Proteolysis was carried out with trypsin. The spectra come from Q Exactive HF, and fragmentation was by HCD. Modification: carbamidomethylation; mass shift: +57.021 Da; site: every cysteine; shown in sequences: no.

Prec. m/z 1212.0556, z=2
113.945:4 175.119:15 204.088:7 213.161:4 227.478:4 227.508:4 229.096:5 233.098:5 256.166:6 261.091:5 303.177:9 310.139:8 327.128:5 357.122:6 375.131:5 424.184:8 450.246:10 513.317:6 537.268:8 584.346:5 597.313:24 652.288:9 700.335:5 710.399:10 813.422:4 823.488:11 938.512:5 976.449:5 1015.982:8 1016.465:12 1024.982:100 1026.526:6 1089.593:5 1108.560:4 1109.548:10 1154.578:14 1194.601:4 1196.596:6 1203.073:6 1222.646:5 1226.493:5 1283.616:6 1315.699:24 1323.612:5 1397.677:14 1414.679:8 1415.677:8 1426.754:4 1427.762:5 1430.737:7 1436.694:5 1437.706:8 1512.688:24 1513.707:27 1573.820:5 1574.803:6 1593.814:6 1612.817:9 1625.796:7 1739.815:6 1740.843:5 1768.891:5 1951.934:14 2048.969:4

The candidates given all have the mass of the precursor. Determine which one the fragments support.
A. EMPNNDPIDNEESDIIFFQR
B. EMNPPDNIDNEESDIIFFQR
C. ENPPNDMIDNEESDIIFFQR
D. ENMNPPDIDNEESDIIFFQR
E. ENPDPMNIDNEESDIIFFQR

B; EMNPPDNIDNEESDIIFFQR.

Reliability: 90%
Interpreted peaks:
m/z 175.119: y1
m/z 233.098: a2
m/z 261.091: b2
m/z 303.177: y2
m/z 310.139: internal PPD
m/z 327.128: internal PDN
m/z 357.122: b3-H2O
m/z 375.131: b3
m/z 424.184: internal NPPD
m/z 450.246: y3
m/z 537.268: internal PPDNI
m/z 597.313: y4
m/z 710.399: y5
m/z 823.488: y6
m/z 938.512: y7
m/z 976.449: y16(2+)
m/z 1015.982: y17-H2O(2+)
m/z 1016.465: y17-NH3(2+)
m/z 1024.982: y17(2+)
m/z 1154.578: y9
m/z 1283.616: y10
m/z 1397.677: y11
m/z 1512.688: y12
m/z 1625.796: y13
m/z 1739.815: y14
m/z 1951.934: y16
m/z 2048.969: y17